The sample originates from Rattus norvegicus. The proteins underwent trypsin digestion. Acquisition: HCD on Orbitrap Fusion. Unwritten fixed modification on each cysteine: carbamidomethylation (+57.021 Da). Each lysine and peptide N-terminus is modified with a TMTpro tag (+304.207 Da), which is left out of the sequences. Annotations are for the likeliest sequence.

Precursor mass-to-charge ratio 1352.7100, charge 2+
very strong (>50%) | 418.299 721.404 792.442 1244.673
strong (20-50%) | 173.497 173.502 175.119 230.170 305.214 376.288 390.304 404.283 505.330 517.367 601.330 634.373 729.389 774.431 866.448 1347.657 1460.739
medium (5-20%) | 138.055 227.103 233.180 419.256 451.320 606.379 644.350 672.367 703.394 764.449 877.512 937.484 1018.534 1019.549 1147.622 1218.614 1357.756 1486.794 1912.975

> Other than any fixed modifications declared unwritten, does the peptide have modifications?
None to report.

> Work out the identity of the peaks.
y1+ +R at 175.119, y5+ at 601.330, y6+ +A at 672.367, y7+ +G at 729.389, y8+ +H at 866.448, y9+ +A at 937.484, y11+ +PI at 1147.622, y12+ +P at 1244.673, y13+ +L at 1357.756, y14+ +E at 1486.794, y18+ at 1912.975, b1+ +I at 418.299, b2+ +S at 505.330, b3+ +E at 634.373, b4+ +S at 721.404, b5+ +A at 792.442, b7+ +PE at 1018.534, b9+ +AE at 1218.614, b10+ +E at 1347.657, b11+ +L at 1460.739, b4-H2O+ at 703.394, b5-H2O+ at 774.431, a1+ at 390.304, a3+ at 606.379, a5+ at 764.449, int PE at 227.103, intact tag at 305.214

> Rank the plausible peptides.
ISESAPEAEELPPIAHGAPITDR (confidence 99%)

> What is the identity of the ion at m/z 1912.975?
At m/z 1912.975 the ion is y18+, which denotes the last 18 residues (PEAEELPPIAHGAPITDR), charge 1+.